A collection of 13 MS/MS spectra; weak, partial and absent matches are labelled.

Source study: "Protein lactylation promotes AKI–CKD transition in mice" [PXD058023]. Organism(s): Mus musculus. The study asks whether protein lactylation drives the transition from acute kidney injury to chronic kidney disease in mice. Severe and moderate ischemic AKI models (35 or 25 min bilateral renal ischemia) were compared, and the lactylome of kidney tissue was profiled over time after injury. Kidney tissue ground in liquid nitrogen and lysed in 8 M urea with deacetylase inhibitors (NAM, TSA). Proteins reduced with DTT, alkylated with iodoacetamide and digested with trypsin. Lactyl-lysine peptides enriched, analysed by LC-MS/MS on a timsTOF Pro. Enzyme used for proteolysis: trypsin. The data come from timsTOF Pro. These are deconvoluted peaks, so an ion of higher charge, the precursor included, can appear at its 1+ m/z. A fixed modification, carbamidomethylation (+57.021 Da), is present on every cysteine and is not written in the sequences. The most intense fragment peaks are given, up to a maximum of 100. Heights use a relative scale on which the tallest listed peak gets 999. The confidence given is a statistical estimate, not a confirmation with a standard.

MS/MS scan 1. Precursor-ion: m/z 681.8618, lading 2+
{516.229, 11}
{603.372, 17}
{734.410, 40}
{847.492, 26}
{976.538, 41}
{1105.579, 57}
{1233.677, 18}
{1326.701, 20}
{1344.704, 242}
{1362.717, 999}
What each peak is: {"603.372": "y4", "734.410": "y5", "847.492": "y6", "976.538": "y7", "1105.579": "y8", "1233.677": "y9", "516.229": "b4", "1362.717": "prec"}
Proposed peptides:
#1 EKEELMEK(+86.04)LK	0.35

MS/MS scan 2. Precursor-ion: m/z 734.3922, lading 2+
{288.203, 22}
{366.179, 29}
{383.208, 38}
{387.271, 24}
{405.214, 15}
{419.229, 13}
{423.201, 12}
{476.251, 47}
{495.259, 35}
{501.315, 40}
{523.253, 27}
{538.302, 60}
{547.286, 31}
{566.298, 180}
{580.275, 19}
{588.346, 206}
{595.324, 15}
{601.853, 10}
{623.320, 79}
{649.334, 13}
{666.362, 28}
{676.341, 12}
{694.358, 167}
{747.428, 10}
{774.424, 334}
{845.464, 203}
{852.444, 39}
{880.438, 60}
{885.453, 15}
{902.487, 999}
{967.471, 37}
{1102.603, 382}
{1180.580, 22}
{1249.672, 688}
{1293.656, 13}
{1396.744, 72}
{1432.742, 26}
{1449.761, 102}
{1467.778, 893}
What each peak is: {"288.203": "y2", "387.271": "y3", "501.315": "y4", "588.346": "y5", "774.424": "y6", "845.464": "y7", "902.487": "y8", "1102.603": "y9", "1249.672": "y10", "1396.744": "y11", "366.179": "b3", "566.298": "b4", "623.320": "b5", "694.358": "b6", "880.438": "b7", "967.471": "b8", "1180.580": "b10", "1293.656": "b11", "885.453": "y8-NH3", "676.341": "b6-H2O", "538.302": "a4", "595.324": "a5", "666.362": "a6", "852.444": "a7", "1467.778": "prec", "405.214": "int. FK(+72.02)G", "476.251": "int. FK(+72.02)GA", "495.259": "int. FFK(+72.02)"}
Proposed peptides:
#1 AFFK(+72.02)GAWSNVLR	0.90

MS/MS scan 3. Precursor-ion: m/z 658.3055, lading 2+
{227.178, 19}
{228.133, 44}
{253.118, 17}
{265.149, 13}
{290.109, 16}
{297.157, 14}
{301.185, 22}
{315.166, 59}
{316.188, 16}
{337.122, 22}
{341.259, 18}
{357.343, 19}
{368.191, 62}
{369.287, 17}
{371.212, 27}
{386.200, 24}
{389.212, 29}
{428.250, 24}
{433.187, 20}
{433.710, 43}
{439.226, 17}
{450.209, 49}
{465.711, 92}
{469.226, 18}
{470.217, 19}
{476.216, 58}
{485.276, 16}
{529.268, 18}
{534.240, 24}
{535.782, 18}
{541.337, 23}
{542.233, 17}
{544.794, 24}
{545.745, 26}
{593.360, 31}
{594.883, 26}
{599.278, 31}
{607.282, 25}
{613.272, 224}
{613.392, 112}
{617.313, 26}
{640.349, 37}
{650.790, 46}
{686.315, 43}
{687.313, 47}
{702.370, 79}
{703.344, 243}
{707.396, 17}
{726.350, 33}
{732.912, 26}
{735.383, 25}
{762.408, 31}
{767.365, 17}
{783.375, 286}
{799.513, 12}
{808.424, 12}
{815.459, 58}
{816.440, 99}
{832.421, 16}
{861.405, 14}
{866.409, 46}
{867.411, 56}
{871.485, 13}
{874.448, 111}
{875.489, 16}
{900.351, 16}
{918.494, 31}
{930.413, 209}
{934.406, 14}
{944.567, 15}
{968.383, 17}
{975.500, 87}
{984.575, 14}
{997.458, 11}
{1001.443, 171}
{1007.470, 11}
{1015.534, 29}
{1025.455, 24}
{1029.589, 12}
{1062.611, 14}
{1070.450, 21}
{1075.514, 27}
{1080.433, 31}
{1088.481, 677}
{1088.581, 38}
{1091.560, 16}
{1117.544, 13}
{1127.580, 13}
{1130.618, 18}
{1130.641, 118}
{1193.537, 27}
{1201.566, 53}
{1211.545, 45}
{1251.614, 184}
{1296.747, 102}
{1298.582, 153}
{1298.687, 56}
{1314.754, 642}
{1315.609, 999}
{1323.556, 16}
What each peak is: {"450.209": "y3", "613.272": "y4", "726.350": "y5", "783.375": "y6", "930.413": "y7", "465.711": "y7++", "1001.443": "y8", "1088.481": "y9", "1201.566": "y10", "228.133": "b2", "315.166": "b3", "386.200": "b4", "703.344": "b7", "866.409": "b8", "433.187": "y3-NH3", "433.710": "y7-CH4SO++", "297.157": "b3-H2O", "368.191": "b4-H2O", "686.315": "b7-NH3", "1315.609": "prec"}
Proposed peptides:
#1 NISAM(+15.99)GLYW(+31.99)GR	0.85

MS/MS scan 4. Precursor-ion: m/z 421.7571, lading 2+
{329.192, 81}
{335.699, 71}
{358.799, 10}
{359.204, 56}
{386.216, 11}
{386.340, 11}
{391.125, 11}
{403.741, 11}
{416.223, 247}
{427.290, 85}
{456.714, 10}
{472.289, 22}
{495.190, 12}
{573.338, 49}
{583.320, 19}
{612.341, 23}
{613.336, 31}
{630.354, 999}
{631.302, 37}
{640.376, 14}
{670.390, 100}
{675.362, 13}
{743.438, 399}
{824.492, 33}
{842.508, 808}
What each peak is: {"329.192": "y3", "416.223": "y4", "630.354": "y5", "743.438": "y6", "427.290": "b3", "612.341": "y5-H2O", "842.508": "prec"}
Proposed peptides:
#1 VLK(+86.04)SGPR	0.90

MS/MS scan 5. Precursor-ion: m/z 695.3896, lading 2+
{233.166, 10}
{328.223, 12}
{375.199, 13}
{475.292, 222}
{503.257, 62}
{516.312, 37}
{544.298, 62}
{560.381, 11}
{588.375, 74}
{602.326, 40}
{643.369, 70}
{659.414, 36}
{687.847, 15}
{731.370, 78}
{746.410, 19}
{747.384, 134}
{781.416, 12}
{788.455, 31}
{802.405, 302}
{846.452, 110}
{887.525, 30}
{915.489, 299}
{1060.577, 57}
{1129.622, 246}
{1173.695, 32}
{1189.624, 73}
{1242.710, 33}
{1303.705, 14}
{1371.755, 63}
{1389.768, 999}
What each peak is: {"375.199": "y4", "503.257": "y6", "602.326": "y7", "731.370": "y8", "802.405": "y9", "915.489": "y10", "1242.710": "y12", "475.292": "b3", "588.375": "b4", "659.414": "b5", "788.455": "b6", "887.525": "b7", "1129.622": "b11", "233.166": "a2", "560.381": "a4", "1389.768": "prec", "328.223": "int. LK(+86.04)"}
Proposed peptides:
#1 FLK(+86.04)IAEVGAGGNK	0.90

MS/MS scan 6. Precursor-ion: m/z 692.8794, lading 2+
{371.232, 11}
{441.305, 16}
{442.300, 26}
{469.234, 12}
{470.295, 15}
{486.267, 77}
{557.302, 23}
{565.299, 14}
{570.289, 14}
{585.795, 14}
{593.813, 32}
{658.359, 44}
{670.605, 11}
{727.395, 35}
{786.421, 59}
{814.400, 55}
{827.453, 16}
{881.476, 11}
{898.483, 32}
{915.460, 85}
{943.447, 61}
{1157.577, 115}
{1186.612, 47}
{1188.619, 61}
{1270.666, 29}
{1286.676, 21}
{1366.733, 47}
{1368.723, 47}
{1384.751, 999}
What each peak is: {"658.359": "y6", "786.421": "y7", "915.460": "y8", "565.299": "y9++", "1186.612": "y10", "593.813": "y10++", "470.295": "b4", "727.395": "b6", "442.300": "a4", "1384.751": "prec"}
Proposed peptides:
#1 VVGK(+86.04)EQGQNLAR	0.40

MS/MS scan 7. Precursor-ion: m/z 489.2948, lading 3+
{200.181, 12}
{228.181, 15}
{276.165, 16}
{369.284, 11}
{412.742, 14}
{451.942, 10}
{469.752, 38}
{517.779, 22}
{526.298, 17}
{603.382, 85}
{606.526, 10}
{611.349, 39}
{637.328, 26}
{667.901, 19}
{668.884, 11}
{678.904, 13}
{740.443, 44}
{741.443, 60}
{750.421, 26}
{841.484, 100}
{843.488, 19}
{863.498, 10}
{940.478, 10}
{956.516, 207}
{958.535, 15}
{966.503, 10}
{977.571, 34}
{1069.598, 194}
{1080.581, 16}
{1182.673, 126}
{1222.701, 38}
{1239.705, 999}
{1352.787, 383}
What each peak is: {"276.165": "y2", "603.382": "y4", "740.443": "y5", "841.484": "y6", "956.516": "y7", "1069.598": "y8", "1182.673": "y9", "1239.705": "y10", "1352.787": "y11", "863.498": "b8", "469.752": "y7-H2O++", "526.298": "y8-H2O++", "611.349": "y10-H2O++"}
Proposed peptides:
#1 ILGLLDTHLK(+86.04)TR	0.90

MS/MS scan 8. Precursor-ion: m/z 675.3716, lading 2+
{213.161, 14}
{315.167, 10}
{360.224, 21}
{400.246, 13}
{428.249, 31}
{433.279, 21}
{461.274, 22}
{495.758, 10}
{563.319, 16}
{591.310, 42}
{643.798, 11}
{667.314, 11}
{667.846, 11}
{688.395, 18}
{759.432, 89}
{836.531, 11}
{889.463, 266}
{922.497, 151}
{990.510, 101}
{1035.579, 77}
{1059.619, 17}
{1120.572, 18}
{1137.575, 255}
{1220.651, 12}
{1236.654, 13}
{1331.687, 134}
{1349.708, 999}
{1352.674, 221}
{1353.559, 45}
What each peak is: {"688.395": "y5", "759.432": "y6", "922.497": "y7", "1035.579": "y8", "315.167": "b4", "428.249": "b5", "591.310": "b6", "563.319": "a6"}
Proposed peptides:
#1 TGGVLYADK(+86.04)ALR	0.40

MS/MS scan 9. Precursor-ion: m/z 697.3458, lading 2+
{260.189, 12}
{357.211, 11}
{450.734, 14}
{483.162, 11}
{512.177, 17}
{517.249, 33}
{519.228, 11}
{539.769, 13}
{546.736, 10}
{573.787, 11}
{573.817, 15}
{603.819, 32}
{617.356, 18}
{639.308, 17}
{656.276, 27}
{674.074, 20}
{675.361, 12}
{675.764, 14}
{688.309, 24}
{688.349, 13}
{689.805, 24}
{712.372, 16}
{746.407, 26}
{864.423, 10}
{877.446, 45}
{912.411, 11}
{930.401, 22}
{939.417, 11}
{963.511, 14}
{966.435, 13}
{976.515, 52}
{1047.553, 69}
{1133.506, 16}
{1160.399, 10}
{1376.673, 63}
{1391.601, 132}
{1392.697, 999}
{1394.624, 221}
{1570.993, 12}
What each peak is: {"617.356": "y5", "746.407": "y6", "877.446": "y7", "976.515": "y8", "1047.553": "y9", "573.817": "y10++", "517.249": "b5", "688.349": "prec-H2O++"}
Proposed peptides:
#1 SCVAVMEGK(+86.04)QAK	0.20
#2 SCVAVMEGKQAK(+86.04)	0.15
These differ only in where the modification sits.

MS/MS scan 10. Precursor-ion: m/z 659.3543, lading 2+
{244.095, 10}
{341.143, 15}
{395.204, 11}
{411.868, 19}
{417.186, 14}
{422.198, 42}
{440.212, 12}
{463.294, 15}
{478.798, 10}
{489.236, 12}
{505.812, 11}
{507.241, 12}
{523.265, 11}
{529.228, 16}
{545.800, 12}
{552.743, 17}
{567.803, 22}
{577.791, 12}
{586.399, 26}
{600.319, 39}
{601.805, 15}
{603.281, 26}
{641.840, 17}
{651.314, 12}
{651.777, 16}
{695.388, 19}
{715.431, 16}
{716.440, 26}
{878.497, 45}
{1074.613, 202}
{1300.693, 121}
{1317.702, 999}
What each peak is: {"586.399": "y4", "715.431": "y5", "878.497": "y6", "1074.613": "y8", "244.095": "b2", "341.143": "b3", "440.212": "b4", "603.281": "b5", "422.198": "b4-H2O", "577.791": "b9-NH3++", "1317.702": "prec", "489.236": "int. PVYE", "507.241": "int. YEK(+86.04)"}
Proposed peptides:
#1 ENPVYEK(+86.04)KPK	0.45
#2 ENPVYEKK(+86.04)PK	0.40
These differ only in where the modification sits.

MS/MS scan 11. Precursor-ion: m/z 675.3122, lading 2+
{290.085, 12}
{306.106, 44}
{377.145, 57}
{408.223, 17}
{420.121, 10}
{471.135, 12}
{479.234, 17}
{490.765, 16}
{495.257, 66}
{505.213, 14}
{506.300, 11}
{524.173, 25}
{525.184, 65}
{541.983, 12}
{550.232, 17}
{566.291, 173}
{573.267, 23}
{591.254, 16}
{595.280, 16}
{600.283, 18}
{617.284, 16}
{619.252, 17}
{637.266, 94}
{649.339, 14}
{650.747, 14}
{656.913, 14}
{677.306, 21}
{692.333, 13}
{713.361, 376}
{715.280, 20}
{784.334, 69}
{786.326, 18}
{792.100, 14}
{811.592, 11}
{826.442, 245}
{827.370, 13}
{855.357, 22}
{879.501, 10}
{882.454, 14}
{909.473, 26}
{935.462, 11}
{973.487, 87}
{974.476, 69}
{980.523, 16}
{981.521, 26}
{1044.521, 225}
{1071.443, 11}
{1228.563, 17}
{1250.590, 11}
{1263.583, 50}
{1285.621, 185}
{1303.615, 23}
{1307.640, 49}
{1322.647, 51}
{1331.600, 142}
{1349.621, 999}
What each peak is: {"408.223": "y4", "495.257": "y5", "566.291": "y6", "713.361": "y7", "826.442": "y8", "973.487": "y9", "1044.521": "y10", "306.106": "b2", "377.145": "b3", "524.173": "b4", "637.266": "b5", "784.334": "b6", "855.357": "b7", "980.523": "y10-CH4SO", "573.267": "b5-CH4SO", "619.252": "b5-H2O", "827.370": "a7", "1349.621": "prec", "479.234": "int. AM(+15.99)LF", "550.232": "int. W(+31.99)AM(+15.99)L"}
Proposed peptides:
#1 SW(+31.99)AM(+15.99)LFASGGFK	0.90

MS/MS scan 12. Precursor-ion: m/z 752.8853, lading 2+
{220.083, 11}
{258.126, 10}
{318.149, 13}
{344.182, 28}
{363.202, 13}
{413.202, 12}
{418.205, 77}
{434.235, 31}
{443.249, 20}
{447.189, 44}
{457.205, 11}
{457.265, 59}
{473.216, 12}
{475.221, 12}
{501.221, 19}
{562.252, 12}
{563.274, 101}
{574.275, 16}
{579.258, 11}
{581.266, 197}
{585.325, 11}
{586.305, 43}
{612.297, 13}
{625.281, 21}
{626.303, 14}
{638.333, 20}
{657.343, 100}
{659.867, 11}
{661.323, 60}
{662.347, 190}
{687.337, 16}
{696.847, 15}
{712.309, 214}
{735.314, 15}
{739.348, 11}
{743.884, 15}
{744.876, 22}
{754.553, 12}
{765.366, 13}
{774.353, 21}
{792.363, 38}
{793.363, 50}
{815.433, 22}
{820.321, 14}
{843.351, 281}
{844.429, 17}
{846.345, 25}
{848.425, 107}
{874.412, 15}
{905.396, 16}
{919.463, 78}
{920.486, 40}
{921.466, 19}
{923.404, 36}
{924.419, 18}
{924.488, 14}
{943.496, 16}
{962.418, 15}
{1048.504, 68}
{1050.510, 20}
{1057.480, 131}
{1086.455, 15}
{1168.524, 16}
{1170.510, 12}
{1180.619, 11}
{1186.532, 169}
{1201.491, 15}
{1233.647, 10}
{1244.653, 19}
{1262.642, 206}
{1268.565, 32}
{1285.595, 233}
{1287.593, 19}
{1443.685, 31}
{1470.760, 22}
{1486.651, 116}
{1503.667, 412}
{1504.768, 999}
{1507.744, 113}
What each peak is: {"363.202": "y3", "434.235": "y4", "563.274": "y5", "662.347": "y6", "848.425": "y7", "919.463": "y8", "1048.504": "y9", "1262.642": "y10", "457.265": "b3", "586.305": "b4", "657.343": "b5", "687.337": "y11-H2O++", "924.488": "b7-H2O", "743.884": "prec-H2O++", "1504.768": "prec"}
Proposed peptides:
#1 LEK(+86.04)EAWVEATSR	0.90

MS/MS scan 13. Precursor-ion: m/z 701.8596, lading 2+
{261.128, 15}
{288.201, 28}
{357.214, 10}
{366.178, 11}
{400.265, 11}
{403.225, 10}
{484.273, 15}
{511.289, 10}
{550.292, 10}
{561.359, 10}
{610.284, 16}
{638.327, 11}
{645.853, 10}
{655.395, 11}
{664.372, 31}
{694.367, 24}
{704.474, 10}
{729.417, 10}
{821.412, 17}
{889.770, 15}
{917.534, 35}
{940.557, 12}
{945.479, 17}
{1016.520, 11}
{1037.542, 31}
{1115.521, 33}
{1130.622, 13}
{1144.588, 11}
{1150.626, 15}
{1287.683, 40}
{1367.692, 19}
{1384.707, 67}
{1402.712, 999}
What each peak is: {"288.201": "y2", "403.225": "y3", "550.292": "y4", "1037.542": "y7", "1150.626": "y8", "1287.683": "y9", "366.178": "b3", "1115.521": "b8", "1402.712": "prec"}
Proposed peptides:
#1 DHLCK(+86.04)LFDIR	0.40